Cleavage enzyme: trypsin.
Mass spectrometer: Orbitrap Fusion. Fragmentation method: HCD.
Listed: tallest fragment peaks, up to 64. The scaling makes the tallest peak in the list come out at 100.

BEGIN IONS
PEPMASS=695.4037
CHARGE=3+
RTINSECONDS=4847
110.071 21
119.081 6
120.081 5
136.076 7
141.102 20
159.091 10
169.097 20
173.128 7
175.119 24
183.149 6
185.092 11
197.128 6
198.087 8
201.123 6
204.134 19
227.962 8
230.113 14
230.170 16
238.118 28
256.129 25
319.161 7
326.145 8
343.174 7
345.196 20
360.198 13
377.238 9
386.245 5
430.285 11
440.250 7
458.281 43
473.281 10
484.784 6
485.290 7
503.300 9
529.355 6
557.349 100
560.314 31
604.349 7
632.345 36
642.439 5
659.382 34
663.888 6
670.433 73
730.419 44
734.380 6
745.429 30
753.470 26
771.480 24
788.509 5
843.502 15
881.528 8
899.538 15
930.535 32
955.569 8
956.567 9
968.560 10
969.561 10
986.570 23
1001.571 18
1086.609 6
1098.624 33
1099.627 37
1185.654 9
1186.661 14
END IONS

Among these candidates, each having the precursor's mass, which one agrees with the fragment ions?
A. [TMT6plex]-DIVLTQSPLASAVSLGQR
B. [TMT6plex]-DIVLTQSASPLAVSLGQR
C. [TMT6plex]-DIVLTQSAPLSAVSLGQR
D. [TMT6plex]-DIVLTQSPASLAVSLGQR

D, [TMT6plex]-DIVLTQSPASLAVSLGQR. b and y ions matched to peaks: 16 for A, 16 for B, 16 for C and 18 for D.

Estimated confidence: 99%
What each peak is: 141.10 -> int(PA-CO), 169.10 -> int(PA), 173.13 -> int(SL-CO), 175.12 -> y1, 185.09 -> int(SP), 201.12 -> int(SL), 230.11 -> int(TQ), 230.17 -> intact tag, 238.12 -> int(SPA-H2O), 256.13 -> int(SPA), 343.17 -> y3-NH3, 345.20 -> b1, 360.20 -> y3, 430.29 -> a2, 440.25 -> int(PASLA), 458.28 -> b2, 473.28 -> y4, 529.36 -> a3, 557.35 -> b3, 560.31 -> y5, 642.44 -> a4, 659.38 -> y6, 670.43 -> b4, 730.42 -> y7, 753.47 -> b5-H2O, 771.48 -> b5, 843.50 -> y8, 881.53 -> b6-H2O, 899.54 -> b6, 930.54 -> y9, 968.56 -> b7-H2O, 969.56 -> b7-H2O+i, 986.57 -> b7, 1001.57 -> y10, 1098.62 -> y11, 1099.63 -> y11+i, 1185.65 -> y12